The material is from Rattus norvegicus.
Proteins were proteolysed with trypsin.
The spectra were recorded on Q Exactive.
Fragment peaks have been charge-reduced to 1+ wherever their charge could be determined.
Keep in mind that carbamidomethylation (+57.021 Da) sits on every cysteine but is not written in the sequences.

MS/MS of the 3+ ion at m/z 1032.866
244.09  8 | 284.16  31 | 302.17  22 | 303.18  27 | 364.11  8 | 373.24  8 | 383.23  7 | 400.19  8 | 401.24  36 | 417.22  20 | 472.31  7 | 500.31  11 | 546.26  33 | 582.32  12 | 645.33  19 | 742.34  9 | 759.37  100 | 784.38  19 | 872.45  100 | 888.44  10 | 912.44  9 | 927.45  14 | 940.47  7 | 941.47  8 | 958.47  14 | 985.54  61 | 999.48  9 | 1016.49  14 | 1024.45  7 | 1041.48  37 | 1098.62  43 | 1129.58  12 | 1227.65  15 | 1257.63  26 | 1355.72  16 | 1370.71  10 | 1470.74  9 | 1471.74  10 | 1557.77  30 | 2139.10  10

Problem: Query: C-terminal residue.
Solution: R (arginine).

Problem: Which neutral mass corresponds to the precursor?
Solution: 3095.576 Da, where the mass equals 3 times (m/z − 1.00728).

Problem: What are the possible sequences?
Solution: TSLVVSQDGAPLGSNLSDQELLLNVENQR
Estimated probability: 99%

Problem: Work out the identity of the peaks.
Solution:
244.09	int QD
284.16	b3-H2O
302.17	b3
303.18	y2
373.24	a4
383.23	b4-H2O
400.19	y3-NH3
401.24	b4
417.22	y3
472.31	a5
500.31	b5
546.26	y4
582.32	int PLGSNL
645.33	y5
742.34	y6-NH3
759.37	y6
872.45	y7
940.47	b10-H2O
941.47	b10-H2O isotope
958.47	b10
985.54	y8
1098.62	y9
1227.65	y10
1355.72	y11
1470.74	y12
1471.74	y12 isotope
1557.77	y13
2139.10	y19

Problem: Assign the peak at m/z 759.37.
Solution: m/z 759.37 is identified as y6, representing the last 6 residues (NVENQR), charge 1+.

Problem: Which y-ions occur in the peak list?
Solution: y2, y3, y4, y5, y6, y7, y8, y9, y10, y11, y12, y13 and y19.

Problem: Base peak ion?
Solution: For m/z 872.45, the assignment is y7: the last 7 residues (LNVENQR), charge 1+.